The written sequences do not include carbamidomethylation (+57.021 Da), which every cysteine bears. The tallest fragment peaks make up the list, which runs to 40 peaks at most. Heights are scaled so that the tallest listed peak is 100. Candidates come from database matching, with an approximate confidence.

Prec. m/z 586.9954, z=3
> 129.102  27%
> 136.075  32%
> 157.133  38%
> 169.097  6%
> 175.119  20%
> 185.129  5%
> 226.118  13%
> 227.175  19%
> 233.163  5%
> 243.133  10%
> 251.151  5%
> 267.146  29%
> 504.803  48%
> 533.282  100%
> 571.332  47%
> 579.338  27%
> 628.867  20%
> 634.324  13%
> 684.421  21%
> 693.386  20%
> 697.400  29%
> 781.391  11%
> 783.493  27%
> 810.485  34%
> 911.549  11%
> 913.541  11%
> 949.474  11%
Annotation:
- imm Y, 136.075
- a2, 157.133
- int. PA, 169.097
- y1, 175.119
- b2, 185.129
- int. LL, 227.175
- int. HL, 251.151
- y4++, 267.146
- y4, 533.282
- y10-H2O++, 579.338
- y5, 634.324
- b6, 697.400
- y6, 781.391
- b7, 810.485
- y8, 949.474
Assignment: AIVYHLLPAFTPFNR (prob. 0.99)
Mods: none
Mass error: +1.5 ppm
Intensity explained: 59%
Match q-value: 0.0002
Protein: Site-specific recombinase, phage integrase family (PP_1962, Q88LH0)
Location: 67-81
Species: Pseudomonas putida
Observed mass: 1757.964 Da
Order not shown by the fragments: A1-I2, V3-L6, P8-A9, P12-N14

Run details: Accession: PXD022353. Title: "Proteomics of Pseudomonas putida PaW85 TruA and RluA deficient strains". The sample originates from Pseudomonas putida KT2440. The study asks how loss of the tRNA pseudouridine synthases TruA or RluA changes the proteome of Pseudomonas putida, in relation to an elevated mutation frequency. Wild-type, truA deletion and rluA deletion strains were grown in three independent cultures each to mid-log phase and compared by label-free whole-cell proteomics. Proteins were proteolysed with trypsin. For these measurements the instrument was LTQ Orbitrap XL.